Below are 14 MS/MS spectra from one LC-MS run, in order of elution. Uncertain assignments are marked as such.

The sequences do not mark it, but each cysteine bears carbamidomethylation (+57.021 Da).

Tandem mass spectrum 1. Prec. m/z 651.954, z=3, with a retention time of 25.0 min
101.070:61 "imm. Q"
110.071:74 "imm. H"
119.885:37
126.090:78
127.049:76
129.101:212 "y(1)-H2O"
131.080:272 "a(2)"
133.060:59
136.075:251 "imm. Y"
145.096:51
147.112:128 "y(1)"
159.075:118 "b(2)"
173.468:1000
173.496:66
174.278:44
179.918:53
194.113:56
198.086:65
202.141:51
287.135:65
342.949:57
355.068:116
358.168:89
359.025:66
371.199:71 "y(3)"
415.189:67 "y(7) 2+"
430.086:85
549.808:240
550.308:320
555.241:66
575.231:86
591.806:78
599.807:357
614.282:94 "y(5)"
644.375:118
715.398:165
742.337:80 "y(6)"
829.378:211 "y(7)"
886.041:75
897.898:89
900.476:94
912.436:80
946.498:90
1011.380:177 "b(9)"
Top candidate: SAYDDKDTDISQNESHK picked at isotope +1 - 0.90
Modifications: none | Matched intensity: 31% | Cleavages seen: 7 of 16 | Source protein: Interferon-induced GTP-binding Mx3-like protein (ROHU_007224, A0A498MEK9)

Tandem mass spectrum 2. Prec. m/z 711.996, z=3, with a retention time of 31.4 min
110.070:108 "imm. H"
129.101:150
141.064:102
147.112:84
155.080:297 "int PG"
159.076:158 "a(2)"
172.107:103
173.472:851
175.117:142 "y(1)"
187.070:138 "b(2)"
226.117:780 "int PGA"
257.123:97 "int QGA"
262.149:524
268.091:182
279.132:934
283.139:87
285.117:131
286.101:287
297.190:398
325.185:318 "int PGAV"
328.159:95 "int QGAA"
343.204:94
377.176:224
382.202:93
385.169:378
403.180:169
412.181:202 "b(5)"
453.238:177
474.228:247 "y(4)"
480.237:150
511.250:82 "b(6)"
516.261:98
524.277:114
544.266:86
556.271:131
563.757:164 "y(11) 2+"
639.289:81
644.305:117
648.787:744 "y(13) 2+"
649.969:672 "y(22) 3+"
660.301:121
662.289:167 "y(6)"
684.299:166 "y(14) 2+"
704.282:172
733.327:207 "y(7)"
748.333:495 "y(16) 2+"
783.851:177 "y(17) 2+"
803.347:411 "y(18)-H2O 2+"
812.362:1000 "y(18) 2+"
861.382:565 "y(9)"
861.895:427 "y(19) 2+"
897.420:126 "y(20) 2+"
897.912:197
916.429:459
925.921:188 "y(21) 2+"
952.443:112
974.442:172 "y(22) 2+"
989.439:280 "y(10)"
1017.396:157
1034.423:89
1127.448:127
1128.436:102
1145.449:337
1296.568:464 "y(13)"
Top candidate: GEPGAVGAAGAP[Oxidation]GHQGAAGMP[Oxidation]GER - 0.75; or another sequence or form - 0.25

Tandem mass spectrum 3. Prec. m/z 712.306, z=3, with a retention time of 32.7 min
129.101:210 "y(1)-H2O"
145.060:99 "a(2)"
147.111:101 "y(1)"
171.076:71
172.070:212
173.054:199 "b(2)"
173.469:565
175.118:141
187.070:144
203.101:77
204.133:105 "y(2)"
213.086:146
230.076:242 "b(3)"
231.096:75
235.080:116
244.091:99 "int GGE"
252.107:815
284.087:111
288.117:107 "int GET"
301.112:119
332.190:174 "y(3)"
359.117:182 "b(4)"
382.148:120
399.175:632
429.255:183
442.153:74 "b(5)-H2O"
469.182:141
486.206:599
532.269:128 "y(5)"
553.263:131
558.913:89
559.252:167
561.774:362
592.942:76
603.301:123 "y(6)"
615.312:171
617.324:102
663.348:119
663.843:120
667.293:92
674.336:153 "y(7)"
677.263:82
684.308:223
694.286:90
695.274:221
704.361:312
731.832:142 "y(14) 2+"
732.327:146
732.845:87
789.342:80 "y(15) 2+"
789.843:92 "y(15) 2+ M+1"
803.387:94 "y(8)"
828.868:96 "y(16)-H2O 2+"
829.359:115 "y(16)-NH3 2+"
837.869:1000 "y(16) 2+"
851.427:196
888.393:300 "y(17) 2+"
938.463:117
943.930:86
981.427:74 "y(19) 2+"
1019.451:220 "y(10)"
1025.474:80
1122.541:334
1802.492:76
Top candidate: DGGETPDEGEKSEEAAAEQGK picked at isotope +1 - 0.99
Modifications: none | Matched intensity: 35% | Cleavages seen: 14 of 20

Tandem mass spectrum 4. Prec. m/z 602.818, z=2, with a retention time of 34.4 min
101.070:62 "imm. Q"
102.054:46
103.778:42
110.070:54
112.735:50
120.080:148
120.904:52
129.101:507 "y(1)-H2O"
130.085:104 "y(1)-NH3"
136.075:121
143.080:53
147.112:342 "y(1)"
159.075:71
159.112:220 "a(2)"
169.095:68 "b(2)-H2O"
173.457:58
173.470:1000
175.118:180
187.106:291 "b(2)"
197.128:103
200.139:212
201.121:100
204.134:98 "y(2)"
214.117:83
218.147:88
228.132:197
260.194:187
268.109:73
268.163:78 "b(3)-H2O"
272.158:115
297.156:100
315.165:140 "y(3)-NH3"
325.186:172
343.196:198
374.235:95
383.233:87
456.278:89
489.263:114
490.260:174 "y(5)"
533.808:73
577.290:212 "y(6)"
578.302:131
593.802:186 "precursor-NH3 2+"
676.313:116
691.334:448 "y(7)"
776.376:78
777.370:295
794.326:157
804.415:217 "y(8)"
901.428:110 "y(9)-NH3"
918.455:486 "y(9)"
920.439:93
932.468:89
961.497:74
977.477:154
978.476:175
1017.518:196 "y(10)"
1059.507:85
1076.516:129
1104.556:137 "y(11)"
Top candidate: VSVNLNSGTQGK picked at isotope +1 - 0.90
Modifications: none | Matched intensity: 42% | Cleavages seen: 9 of 11 | Source protein: MABP domain-containing protein (ROHU_029279, A0A498M030)

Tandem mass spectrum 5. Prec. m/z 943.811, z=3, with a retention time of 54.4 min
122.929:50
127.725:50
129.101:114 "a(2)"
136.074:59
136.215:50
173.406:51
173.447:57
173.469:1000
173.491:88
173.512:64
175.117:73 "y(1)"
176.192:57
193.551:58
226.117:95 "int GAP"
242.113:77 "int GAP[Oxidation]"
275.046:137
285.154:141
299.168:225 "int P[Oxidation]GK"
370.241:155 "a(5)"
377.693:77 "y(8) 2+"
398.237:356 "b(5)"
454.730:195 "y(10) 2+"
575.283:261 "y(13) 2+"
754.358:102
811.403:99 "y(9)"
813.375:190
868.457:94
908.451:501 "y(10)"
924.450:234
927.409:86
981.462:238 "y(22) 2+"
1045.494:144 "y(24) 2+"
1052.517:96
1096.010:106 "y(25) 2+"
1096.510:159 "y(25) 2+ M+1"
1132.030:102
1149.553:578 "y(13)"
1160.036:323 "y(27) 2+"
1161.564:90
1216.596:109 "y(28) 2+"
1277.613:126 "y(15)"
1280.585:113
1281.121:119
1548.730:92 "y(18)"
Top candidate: GVIGAIGATGAP[Oxidation]GKDGDVGAP[Oxidation]GAPGPAGPAGER - 0.35; or another sequence or form - 0.65

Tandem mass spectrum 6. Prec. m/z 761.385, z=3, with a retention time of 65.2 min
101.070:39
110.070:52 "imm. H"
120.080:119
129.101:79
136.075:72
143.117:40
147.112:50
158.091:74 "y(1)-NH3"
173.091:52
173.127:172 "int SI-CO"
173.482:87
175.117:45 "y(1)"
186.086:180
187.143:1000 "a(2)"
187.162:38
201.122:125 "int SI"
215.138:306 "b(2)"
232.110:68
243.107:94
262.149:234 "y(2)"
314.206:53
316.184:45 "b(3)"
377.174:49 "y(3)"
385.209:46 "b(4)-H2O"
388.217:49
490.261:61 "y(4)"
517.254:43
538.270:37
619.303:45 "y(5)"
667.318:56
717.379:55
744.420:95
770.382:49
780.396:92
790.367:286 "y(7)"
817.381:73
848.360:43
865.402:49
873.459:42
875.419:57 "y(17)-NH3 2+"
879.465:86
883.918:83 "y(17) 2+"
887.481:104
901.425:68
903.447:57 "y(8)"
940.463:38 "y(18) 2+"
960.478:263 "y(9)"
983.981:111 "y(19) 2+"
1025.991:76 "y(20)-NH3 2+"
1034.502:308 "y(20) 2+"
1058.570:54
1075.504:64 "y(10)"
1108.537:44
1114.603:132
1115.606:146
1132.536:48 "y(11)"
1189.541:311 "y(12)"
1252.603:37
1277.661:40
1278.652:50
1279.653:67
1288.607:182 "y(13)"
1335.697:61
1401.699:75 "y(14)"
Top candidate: TLTSINNHLVGGN[Deamidated]GIGNELDSR - 0.99
Modifications: deamidation on N13 | Matched intensity: 62% | Cleavages seen: 17 of 21

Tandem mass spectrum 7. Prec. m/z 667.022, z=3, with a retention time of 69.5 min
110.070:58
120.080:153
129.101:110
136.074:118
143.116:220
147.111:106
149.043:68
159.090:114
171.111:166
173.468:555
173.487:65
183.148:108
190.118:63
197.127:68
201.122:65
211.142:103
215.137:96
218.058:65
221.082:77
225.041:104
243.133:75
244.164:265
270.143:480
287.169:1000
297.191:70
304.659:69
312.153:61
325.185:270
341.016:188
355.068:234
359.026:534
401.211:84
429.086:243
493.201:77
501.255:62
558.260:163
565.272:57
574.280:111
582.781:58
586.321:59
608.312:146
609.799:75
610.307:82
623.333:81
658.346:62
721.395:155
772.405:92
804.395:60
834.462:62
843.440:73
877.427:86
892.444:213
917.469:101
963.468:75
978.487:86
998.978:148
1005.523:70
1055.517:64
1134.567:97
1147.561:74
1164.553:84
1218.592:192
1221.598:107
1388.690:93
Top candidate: no reliable match

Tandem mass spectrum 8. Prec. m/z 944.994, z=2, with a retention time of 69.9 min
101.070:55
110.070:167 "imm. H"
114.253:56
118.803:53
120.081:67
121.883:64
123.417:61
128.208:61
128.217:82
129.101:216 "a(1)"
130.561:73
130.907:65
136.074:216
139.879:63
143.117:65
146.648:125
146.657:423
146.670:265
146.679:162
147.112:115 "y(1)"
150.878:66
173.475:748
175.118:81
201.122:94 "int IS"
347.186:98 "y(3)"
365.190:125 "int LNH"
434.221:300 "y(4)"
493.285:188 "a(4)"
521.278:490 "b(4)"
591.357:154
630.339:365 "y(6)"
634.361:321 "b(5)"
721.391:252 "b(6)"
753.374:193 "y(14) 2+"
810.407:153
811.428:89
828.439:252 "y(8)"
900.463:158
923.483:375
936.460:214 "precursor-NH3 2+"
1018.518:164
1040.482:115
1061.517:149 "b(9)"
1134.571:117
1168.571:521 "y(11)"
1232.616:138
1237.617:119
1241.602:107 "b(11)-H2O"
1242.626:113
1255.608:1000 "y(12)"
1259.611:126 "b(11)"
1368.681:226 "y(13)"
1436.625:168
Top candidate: [Carbamyl]-ILNHISPNEPTPVSAEK - 0.45; or another sequence or form - 0.55

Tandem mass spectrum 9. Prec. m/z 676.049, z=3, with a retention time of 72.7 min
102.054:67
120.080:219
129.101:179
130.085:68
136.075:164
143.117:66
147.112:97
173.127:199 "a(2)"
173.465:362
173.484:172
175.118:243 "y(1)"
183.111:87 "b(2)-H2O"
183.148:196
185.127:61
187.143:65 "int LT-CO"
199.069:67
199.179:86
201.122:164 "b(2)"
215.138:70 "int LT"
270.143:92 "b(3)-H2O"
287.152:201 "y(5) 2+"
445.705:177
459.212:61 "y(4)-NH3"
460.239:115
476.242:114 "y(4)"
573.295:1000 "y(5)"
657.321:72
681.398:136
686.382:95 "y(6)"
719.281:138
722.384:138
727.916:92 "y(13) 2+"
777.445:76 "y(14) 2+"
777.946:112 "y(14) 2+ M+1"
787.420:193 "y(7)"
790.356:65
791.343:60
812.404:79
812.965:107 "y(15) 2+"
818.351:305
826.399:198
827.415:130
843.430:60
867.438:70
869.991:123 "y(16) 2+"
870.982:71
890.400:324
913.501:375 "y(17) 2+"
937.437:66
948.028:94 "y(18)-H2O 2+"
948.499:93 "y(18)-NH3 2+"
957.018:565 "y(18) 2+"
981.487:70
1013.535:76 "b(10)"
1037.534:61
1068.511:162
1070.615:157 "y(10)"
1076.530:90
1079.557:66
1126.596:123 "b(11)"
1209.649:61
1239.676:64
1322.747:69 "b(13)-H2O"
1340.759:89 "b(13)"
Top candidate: ISSNAVIRN[Deamidated]GLLTIPSVDR - 0.98
Modifications: deamidation on N9 | Matched intensity: 51% | Cleavages seen: 14 of 18 | Source protein: Basement membrane-specific heparan sulfate proteoglycan core-like protein (ROHU_029862, A0A498LVR7)

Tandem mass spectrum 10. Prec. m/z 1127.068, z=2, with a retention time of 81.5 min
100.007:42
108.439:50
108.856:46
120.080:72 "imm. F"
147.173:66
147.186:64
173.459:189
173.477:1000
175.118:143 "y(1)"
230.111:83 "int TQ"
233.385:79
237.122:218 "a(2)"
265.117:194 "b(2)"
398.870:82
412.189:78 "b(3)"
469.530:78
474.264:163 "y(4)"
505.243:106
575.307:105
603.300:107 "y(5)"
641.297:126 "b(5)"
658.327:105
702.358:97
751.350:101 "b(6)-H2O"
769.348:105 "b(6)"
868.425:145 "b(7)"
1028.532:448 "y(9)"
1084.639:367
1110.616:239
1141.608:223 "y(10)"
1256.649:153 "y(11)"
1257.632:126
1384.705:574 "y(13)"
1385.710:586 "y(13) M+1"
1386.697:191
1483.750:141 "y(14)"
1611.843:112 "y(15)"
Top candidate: TYFTQQVGADLPTQVEGELR picked at isotope +1 - 0.99
Modifications: none | Matched intensity: 55% | Cleavages seen: 11 of 19

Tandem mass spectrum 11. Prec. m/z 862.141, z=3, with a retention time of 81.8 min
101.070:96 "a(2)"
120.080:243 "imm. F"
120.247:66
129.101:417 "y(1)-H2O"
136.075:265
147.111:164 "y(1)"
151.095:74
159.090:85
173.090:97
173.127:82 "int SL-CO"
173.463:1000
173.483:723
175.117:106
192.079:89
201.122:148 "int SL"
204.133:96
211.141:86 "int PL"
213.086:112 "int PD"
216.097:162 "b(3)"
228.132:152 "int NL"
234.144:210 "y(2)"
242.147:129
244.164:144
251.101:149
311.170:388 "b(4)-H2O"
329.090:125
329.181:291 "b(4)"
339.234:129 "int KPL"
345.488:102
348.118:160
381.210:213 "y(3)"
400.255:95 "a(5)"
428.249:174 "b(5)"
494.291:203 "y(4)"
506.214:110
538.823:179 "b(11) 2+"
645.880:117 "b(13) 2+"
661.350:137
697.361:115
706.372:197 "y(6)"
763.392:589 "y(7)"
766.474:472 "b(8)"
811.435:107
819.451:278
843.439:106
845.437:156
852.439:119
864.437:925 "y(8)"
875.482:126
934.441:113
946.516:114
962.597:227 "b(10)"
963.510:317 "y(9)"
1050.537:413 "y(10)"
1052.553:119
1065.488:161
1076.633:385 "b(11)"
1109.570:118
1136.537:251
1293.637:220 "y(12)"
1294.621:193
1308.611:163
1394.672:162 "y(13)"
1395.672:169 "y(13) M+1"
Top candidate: GASLVKPLPVNLTDQSVTGPDLFSK picked at isotope +1 - 0.99
Modifications: none | Matched intensity: 57% | Cleavages seen: 17 of 24

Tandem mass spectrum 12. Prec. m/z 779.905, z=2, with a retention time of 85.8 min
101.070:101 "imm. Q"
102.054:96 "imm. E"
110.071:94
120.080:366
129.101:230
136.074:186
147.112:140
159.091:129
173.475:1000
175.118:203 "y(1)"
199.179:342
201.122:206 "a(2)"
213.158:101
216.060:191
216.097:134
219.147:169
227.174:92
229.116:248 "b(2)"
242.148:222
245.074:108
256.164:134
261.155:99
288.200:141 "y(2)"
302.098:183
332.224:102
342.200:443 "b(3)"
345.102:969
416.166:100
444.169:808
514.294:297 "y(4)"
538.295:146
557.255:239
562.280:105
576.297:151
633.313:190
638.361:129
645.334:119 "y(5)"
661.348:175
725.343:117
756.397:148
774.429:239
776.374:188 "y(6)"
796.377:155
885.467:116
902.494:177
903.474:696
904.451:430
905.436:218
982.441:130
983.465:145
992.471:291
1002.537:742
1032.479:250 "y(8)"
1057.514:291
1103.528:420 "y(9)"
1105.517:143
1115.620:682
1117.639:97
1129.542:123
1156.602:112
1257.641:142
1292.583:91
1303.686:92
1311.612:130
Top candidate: LDLIAQQMMPEIR picked at isotope +1 - 0.85; or another sequence or form - 0.15
Modifications: none | Matched intensity: 18% | Cleavages seen: 9 of 12

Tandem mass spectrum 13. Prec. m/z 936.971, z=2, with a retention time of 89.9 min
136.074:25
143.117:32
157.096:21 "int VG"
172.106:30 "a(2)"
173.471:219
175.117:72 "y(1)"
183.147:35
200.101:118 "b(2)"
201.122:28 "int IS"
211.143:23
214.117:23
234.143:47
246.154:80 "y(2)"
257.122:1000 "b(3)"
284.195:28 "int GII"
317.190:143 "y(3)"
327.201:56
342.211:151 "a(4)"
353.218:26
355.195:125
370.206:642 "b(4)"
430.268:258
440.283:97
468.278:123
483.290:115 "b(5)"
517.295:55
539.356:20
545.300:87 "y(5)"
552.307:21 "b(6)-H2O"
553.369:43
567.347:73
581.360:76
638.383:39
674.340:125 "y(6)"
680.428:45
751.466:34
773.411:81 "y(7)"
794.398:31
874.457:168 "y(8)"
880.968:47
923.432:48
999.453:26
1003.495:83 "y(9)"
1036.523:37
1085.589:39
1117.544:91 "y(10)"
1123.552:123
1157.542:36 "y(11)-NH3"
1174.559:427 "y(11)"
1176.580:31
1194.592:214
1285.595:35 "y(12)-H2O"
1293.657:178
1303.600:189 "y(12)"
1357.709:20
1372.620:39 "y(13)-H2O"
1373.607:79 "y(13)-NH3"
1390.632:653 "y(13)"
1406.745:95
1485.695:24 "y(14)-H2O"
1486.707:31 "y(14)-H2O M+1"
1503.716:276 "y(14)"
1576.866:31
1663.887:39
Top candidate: [Carbamyl]-GVGIISEGNETVEDIAAR - 0.85; or another sequence or form - 0.15
Modifications: carbamylation on the N-terminus | Matched intensity: 67% | Cleavages seen: 15 of 17

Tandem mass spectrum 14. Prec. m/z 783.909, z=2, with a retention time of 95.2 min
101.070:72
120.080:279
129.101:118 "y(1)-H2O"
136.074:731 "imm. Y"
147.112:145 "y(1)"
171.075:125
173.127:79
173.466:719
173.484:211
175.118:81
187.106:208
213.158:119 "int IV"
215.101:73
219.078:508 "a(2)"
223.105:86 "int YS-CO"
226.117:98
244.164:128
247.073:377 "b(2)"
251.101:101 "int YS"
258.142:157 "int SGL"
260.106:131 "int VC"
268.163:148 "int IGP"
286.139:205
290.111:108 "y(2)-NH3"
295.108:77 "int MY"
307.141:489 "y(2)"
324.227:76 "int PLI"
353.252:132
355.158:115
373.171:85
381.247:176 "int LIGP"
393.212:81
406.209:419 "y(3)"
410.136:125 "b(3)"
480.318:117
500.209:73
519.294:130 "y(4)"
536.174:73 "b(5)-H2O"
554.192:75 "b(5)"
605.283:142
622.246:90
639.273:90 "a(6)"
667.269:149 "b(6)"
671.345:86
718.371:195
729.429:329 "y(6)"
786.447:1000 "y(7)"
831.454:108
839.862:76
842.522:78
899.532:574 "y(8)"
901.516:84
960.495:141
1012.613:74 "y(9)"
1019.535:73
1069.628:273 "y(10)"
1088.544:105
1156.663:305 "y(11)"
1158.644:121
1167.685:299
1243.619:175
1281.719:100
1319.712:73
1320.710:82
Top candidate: DMYSGLIGPLIVCK picked at isotope +1 - 0.99
Modifications: only the fixed ones | Matched intensity: 59% | Cleavages seen: 11 of 13

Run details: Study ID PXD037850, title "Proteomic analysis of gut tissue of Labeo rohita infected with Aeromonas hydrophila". Sample origin: Labeo rohita. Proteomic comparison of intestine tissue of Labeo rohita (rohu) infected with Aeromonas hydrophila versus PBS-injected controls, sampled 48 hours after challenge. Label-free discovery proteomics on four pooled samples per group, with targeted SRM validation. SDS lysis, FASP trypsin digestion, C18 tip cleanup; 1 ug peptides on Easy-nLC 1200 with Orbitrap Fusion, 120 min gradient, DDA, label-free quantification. Experimental condition: material: intestine tissue; treatment: vehicle (PBS injection); time: 48 hours post infection. Protease for the digest: trypsin. The measurements used Orbitrap Fusion as the mass spectrometer and HCD for fragmentation.